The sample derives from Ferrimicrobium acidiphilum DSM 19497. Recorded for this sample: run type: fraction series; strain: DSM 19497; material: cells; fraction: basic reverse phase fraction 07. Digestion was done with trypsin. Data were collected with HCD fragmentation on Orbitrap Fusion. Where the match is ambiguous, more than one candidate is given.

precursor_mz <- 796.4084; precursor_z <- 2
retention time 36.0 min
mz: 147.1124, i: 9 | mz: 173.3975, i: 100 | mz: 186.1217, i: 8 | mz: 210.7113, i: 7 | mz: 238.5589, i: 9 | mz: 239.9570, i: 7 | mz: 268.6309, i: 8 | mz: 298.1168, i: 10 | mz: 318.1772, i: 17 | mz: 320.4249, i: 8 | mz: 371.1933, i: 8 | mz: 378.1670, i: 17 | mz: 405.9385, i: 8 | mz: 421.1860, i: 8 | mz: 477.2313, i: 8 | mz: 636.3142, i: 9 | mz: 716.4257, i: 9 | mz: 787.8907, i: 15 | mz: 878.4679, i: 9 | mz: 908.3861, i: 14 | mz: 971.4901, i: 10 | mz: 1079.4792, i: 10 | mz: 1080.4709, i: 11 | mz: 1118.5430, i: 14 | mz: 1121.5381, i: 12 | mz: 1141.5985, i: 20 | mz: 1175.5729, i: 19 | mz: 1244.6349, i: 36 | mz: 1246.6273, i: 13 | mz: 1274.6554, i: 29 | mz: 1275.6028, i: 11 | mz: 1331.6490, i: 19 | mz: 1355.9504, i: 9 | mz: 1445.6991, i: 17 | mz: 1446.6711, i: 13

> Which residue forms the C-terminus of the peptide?
K, that is, lysine.

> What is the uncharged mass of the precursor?
The m/z less the proton mass (1.00728), all multiplied by 2, is 1590.802 Da.

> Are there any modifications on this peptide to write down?
No, there is none to report.

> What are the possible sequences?
MYRPLYFFGVGNK
Assignment confidence: very high, 99%

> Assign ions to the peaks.
y(1)	147.1124
y(3)	318.1772
b(7)-H2O²⁺	477.2313
parent-NH3²⁺	787.8907
b(7)	971.4901
b(8)	1118.5430
y(10)	1141.5985
b(9)	1175.5729
b(10)	1274.6554
b(11)	1331.6490
b(12)	1445.6991